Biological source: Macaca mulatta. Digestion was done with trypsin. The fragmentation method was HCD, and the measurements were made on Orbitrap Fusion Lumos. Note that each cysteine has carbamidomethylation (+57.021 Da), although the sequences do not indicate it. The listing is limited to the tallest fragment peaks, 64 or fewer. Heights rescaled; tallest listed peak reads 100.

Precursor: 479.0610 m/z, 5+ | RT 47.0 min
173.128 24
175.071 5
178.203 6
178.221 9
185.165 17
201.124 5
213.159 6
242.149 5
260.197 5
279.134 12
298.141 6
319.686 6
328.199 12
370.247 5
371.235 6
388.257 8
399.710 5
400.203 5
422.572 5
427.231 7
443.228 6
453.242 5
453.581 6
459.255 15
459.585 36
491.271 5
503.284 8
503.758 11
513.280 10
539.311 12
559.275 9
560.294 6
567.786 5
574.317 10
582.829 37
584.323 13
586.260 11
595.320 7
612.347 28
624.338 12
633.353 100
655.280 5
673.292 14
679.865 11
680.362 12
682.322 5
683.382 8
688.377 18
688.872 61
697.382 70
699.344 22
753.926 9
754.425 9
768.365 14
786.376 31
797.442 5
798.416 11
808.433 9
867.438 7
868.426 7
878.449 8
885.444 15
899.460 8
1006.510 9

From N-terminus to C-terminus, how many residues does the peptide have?
The peptide is 21 residues long.

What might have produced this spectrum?
VLRENADSLQTSLRPHADQLK (firm)

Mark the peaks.
int SL-CO 173.13; a2 185.17; int SL 201.12; b2 213.16; int LQ 242.15; y2 260.20; y3-H2O 370.25; y3 388.26; b7 2+ 399.71; y11 3+ 422.57; b8 2+ 443.23; y4 503.28; int LREN 513.28; y9 2+ 539.31; y5 574.32; y10 2+ 582.83; b5-NH3 595.32; b5 612.35; y11 2+ 633.35; b6 683.38; y12-H2O 2+ 688.38; y12-NH3 2+ 688.87; y12 2+ 697.38; y13 2+ 753.93; y13 2+ M+1 754.43; y14 2+ 797.44; b7 798.42; y7 808.43; b8-H2O 867.44; b8-NH3 868.43; b8 885.44

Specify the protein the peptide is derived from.
Apolipoprotein A-IV (APOA4, F7FQN6), residues 167 to 187 (not unique: other genes encoding it, 1).

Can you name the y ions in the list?
y2, y3, y4, y5, y7, y9, y10, y11, y12, y13 and y14.